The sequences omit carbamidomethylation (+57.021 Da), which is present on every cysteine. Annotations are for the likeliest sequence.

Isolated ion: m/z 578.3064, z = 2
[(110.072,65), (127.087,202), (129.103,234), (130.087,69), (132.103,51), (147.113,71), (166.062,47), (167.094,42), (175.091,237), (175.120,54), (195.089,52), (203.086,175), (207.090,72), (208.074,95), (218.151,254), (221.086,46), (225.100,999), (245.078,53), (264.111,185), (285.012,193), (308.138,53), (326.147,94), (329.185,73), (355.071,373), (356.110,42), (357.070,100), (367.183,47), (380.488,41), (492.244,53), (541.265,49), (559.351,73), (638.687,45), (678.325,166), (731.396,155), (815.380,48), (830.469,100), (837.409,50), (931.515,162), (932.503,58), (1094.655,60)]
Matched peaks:
- imm. H, 110.072
- y(1)-H2O, 129.103
- y(1)-NH3, 130.087
- y(1), 147.113
- b(2)-H2O, 207.090
- y(2), 218.151
- b(2), 225.100
- b(3)-H2O, 308.138
- b(3), 326.147
- y(3)-H2O, 329.185
- y(5), 559.351
- b(7)-H2O, 678.325
- y(7), 731.396
- y(8), 830.469
- y(9), 931.515
Rank 1: SHTVGDVLEAK, probability 0.99
Modifications: none; Elemental formula: C49H82N14O18; Calculated monoisotopic mass: 1154.5932 Da; Intensity explained: 52%; Bonds covered: 6 of 10; Organism: Homo sapiens; Observed mass: 1154.598 Da; Stretches of unproven order: S1-H2, G5-D6, V7-E9

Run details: organism=Homo sapiens. Fragmentation type: HCD.